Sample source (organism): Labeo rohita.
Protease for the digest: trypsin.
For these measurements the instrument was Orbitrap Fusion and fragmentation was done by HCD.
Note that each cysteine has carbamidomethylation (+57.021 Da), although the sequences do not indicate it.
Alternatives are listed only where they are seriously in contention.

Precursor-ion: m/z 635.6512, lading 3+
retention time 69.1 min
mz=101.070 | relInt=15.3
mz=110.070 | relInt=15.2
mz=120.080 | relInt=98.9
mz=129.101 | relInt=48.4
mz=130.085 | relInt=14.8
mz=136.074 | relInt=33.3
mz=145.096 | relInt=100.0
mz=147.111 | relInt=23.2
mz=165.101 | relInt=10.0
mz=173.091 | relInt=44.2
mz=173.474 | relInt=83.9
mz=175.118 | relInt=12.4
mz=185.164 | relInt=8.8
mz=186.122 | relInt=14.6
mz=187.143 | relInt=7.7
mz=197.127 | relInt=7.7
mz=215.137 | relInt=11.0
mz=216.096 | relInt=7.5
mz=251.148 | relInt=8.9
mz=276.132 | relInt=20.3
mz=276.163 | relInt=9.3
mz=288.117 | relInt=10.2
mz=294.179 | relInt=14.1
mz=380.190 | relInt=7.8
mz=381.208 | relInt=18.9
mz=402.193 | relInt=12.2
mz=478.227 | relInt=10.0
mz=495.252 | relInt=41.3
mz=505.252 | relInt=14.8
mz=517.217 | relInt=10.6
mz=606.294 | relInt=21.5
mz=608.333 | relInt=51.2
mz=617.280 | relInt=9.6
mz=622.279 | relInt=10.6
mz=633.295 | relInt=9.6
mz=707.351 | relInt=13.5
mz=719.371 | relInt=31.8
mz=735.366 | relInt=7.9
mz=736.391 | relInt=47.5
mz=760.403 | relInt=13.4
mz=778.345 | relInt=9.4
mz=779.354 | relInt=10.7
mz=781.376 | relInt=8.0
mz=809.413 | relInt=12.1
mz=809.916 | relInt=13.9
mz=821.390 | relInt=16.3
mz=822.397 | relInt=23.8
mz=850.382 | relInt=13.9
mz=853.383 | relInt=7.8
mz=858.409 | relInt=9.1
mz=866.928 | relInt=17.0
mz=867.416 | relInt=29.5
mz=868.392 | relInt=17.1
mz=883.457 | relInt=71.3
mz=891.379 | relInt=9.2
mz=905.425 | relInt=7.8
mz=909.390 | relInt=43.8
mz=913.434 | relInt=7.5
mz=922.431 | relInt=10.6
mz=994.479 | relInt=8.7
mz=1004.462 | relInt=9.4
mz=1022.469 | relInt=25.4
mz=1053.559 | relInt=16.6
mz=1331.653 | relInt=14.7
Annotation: y(1) at 147.111, y(2) at 294.179, y(3) at 381.208, y(4) at 495.252, y(5) at 608.333, y(6) at 736.391, y(7) at 883.457, y(9) at 1053.559, y(11) at 1331.653, y(14) 2+ at 809.413, y(15) 2+ at 866.928, b(2) at 173.091, b(3) at 288.117, b(9) at 909.390, b(10) at 1022.469, y(1)-H2O at 129.101, y(1)-NH3 at 130.085, y(4)-NH3 at 478.227, y(6)-NH3 at 719.371, y(15)-NH3 2+ at 858.409, b(9)-H2O at 891.379, b(10)-H2O at 1004.462, a(2) at 145.096, a(10) at 994.479, int GK at 186.122, int FQ at 276.132, int DTGK at 402.193, immonium Q at 101.070, immonium F at 120.080, immonium Y at 136.074, y(14) 2+ 13C at 809.916
Possible sequences: {"TADTGKDYGIFQINSFK": "99%"}
Mods: none; Calculated monoisotopic mass: 1903.9316 Da; Precursor mass error: +0.1 ppm; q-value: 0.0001; Observed mass: 1903.932 Da; Order taken from the database: T1-A2, T4-K6, D7-Y8